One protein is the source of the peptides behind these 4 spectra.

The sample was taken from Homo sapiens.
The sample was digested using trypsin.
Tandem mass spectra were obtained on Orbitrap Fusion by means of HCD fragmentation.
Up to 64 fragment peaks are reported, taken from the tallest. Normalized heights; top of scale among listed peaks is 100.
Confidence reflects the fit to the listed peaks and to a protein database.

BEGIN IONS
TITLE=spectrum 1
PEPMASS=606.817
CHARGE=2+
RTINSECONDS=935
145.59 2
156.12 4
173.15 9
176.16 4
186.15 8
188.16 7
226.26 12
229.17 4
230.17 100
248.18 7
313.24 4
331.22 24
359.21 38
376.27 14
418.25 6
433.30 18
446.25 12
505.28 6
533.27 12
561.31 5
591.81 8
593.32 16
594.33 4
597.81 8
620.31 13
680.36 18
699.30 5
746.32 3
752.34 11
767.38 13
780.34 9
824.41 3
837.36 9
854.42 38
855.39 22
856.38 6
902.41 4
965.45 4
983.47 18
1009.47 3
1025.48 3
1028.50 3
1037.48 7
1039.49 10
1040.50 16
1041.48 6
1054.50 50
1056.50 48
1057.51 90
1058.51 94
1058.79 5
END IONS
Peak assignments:
  376.27 y1 +K(+229.16)
  433.30 y2 +G
  593.32 y3 +C(+57.02)
  680.36 y4 +S
  767.38 y5 +S
  854.42 y6 +S
  359.21 b1 +(+229.16)-E
  446.25 b2 +S
  533.27 b3 +S
  620.31 b4 +S
  780.34 b5 +C(+57.02)
  837.36 b6 +G
  331.22 a1
  418.25 a2
  505.28 a3
  752.34 a5
  597.81 precursor-18^2
  230.17 cleaved tag
Ranked matches:
  (+229.16)-ESSSC(+57.02)GK(+229.16) [99%]

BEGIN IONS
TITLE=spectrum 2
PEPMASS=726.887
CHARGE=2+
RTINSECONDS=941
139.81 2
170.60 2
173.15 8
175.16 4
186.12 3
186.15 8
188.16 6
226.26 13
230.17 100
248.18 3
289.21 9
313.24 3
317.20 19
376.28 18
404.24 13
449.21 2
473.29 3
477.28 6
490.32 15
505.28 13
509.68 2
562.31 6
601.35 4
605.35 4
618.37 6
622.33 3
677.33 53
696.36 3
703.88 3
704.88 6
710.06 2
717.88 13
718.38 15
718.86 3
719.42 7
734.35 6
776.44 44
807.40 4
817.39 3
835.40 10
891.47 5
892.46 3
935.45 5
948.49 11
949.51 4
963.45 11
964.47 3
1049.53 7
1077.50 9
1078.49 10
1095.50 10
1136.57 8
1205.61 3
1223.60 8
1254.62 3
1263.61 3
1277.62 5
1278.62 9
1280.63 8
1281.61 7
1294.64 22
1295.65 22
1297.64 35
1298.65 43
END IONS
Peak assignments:
  376.28 y1 +K(+229.16)
  490.32 y2 +N
  618.37 y3 +Q
  719.42 y4 +T
  776.44 y5 +G
  891.47 y6 +D
  948.49 y7 +G
  1049.53 y8 +T
  1136.57 y9 +S
  317.20 b1 +(+229.16)-S
  404.24 b2 +S
  505.28 b3 +T
  562.31 b4 +G
  677.33 b5 +D
  734.35 b6 +G
  835.40 b7 +T
  963.45 b8 +Q
  1077.50 b9 +N
  473.29 y2-17
  601.35 y3-17
  817.39 b7-18
  289.21 a1
  477.28 a3
  807.40 a7
  717.88 precursor-18^2
  718.38 precursor-17^2
  230.17 cleaved tag
Ranked matches:
  (+229.16)-SSTGDGTQNK(+229.16) [99%]

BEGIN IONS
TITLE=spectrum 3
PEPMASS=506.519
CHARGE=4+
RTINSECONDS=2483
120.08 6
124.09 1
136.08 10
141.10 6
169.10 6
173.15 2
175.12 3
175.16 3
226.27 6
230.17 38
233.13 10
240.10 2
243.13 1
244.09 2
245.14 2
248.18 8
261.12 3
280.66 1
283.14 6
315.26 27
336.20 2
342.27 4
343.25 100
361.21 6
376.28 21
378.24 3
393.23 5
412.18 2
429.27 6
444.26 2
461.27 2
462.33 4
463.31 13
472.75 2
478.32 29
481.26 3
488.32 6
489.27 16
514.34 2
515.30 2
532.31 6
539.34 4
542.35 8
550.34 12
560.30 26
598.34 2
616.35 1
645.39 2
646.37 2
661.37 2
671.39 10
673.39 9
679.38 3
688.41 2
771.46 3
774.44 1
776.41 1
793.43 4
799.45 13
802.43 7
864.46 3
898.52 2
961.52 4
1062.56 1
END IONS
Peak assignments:
  376.28 y1 +K(+229.16)
  463.31 y2 +S
  550.34 y3 +S
  679.38 y4 +E
  793.43 y5 +N
  864.46 y6 +A
  961.52 y7 +P
  481.26 y7^2
  361.21 b1 +(+229.16)-M
  489.27 b2 +Q
  560.30 b3 +A
  673.39 b4 +L
  802.43 b5 +E
  1062.56 b7 +PY
  661.37 y4-18
  776.41 y5-17
  472.75 y7-17^2
  461.27 a2
  532.31 a3
  774.44 a5
  283.14 internal PAN
  412.18 internal PANE
  136.08 immonium Y
  230.17 cleaved tag
Ranked matches:
  (+229.16)-MQALEPYPANESSK(+229.16) [99%]

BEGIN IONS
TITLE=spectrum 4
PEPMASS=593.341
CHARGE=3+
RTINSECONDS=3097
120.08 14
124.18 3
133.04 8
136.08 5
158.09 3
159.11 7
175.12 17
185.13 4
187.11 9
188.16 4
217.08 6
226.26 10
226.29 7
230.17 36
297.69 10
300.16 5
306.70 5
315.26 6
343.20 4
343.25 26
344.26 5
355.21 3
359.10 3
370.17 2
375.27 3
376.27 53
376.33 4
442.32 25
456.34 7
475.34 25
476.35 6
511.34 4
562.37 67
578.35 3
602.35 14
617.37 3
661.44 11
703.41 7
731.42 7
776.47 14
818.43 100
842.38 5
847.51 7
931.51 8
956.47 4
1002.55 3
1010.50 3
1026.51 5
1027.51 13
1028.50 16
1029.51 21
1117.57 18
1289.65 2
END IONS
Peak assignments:
  376.27 y1 +K(+229.16)
  475.34 y2 +V
  562.37 y3 +S
  661.44 y4 +V
  776.47 y5 +D
  847.51 y6 +A
  343.25 b1 +(+229.16)-L
  442.32 b2 +V
  602.35 b3 +C(+57.02)
  818.43 b5 +TD
  931.51 b6 +I
  1002.55 b7 +A
  1117.57 b8 +D
  315.26 a1
  159.11 internal VS-28
  185.13 internal IA
  187.11 internal VS
  217.08 internal TD
  300.16 internal DIA
  133.04 immonium C(cam)
  230.17 cleaved tag
Ranked matches:
  (+229.16)-LVC(+57.02)TDIADVSVK(+229.16) [99%]

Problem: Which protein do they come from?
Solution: mRNA cap guanine-N(7) methyltransferase (RNMT, O43148).

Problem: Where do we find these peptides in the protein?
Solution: ESSSCGK (69-75), SSTGDGTQNK (117-126), LVCTDIADVSVK (223-234), MQALEPYPANESSK (415-428).

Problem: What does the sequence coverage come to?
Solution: The protein has 476 residues and they cover 43 of them (9%).